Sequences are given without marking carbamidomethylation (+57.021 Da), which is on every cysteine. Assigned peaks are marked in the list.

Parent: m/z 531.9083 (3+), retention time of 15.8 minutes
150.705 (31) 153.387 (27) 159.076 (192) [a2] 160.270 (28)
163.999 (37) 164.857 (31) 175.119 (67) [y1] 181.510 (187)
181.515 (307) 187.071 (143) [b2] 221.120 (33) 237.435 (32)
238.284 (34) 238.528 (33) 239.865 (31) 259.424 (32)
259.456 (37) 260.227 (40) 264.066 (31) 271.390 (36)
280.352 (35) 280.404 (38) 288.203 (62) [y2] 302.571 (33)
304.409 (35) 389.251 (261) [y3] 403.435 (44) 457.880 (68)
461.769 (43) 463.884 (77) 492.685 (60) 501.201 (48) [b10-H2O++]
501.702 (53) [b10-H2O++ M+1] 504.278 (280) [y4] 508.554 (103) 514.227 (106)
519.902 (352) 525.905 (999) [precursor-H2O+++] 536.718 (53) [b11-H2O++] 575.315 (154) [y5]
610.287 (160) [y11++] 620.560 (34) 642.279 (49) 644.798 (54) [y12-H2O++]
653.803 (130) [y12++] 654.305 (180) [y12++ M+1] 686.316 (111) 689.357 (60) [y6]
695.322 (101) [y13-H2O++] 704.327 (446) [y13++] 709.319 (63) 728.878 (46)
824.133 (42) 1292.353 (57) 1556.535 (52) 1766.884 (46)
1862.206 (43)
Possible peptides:
1. GETSGRSDDNADTIR (confident)
Elemental formula: C60H100N22O29
Theoretical neutral mass: 1592.7027 Da
Precursor error: +0.3 ppm
Matched intensity: 58%
Backbone bonds with an ion: 9 of 14
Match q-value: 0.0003
Neutral mass: 1592.703 Da
Stretches of unproven order: G1-E2, G5-D9

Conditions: Species of origin: Chlamydomonas reinhardtii. Protease for the digest: trypsin. Mass spectrometer: Orbitrap Eclipse.